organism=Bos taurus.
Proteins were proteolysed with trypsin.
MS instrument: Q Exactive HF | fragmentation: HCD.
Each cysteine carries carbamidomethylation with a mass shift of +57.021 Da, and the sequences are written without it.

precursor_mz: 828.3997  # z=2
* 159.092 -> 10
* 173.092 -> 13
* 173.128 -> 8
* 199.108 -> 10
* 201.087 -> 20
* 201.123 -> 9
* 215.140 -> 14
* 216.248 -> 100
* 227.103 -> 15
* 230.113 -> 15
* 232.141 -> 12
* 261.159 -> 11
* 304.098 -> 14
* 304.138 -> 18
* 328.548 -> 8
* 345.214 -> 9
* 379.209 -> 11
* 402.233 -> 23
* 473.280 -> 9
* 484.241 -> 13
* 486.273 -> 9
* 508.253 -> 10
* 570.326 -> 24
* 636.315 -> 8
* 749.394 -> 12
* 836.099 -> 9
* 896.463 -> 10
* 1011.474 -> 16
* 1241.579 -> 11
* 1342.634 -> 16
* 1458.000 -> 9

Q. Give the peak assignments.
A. 232.14 is y2, 379.21 is y3, 508.25 is y4, 636.32 is y5, 749.39 is y6, 896.46 is y7, 1241.58 is y10, 1342.63 is y11, 201.09 is b2, 173.09 is a2

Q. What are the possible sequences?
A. AEITTEDFLQEFGR
Reliability: firm, 99%

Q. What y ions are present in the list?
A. y2, y3, y4, y5, y6, y7, y10 and y11.

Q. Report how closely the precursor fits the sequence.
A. m/z (calc) = 828.3992; error = +0.6 ppm.

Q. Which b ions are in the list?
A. b2.

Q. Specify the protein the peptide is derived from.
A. Acyl-CoA dehydrogenase family member 10 (LOC511425, A0AAA9TJ26), residues 160 to 173.